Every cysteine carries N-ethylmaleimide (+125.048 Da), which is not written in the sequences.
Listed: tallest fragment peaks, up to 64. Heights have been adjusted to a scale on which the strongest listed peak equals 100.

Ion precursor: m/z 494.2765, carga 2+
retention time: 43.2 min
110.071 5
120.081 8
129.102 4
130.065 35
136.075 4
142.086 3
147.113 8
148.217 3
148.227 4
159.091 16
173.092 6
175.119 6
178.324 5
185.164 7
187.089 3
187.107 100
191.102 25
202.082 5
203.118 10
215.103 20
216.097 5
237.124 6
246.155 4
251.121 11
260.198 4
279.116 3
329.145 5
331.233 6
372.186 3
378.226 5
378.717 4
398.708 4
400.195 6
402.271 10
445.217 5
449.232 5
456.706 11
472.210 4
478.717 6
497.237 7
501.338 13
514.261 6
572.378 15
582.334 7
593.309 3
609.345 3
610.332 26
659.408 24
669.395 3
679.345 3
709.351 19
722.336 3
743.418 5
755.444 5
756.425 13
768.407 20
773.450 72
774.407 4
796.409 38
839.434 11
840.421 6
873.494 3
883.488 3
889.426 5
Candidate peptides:
#1 DVNSAVAAIK (firm, 99%)
PTMs: none
Chemical formula: C42H74N12O15
Explained intensity: 45%
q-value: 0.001
Observed mass: 986.538 Da
Assigned peaks: y1-18 129.10, y1 147.11, a2 187.11, int(NS) 202.08, b2 215.10, y2 260.20, b3 329.15, y3 331.23, int(VNSA) 372.19, y8-18^2 378.23, y8-17^2 378.72, y4 402.27, y5 501.34, y6 572.38, y7 659.41, y8-18 755.44, y8-17 756.43, y8 773.45

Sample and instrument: Species listed for the study: Yarrowia lipolytica and Rhodotorula toruloides. Digestion of the proteins employed trypsin. The technique used to fragment the peptides was HCD.